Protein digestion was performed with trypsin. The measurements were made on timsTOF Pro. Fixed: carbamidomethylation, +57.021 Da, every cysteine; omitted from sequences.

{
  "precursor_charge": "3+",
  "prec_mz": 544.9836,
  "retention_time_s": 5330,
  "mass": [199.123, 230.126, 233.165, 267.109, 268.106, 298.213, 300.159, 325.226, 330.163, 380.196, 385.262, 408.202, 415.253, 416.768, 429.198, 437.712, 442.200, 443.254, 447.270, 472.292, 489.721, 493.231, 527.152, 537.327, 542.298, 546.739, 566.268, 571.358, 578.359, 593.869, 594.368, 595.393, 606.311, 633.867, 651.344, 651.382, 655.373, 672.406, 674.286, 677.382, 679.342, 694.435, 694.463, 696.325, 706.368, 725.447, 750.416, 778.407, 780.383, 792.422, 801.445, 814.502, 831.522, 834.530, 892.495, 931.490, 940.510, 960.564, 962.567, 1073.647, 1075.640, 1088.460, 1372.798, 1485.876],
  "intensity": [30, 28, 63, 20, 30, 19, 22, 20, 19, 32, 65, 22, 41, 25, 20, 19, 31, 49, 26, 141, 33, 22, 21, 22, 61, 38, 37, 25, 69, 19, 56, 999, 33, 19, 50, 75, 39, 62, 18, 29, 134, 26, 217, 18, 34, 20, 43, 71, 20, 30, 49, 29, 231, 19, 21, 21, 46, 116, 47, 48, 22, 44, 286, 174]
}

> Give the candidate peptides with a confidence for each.
FLADIIEHVPLPLR [0.90]

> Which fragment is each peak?
a2 233.165
int EH 267.109
int IEH 380.196
int HVPL 447.270
y9++ 537.327
b5-H2O 542.298
y10++ 593.869
y5 595.393
y11++ 651.382
y6 694.463
y7-NH3 814.502
y7 831.522
y8 960.564
y9 1073.647
y12 1372.798
y13 1485.876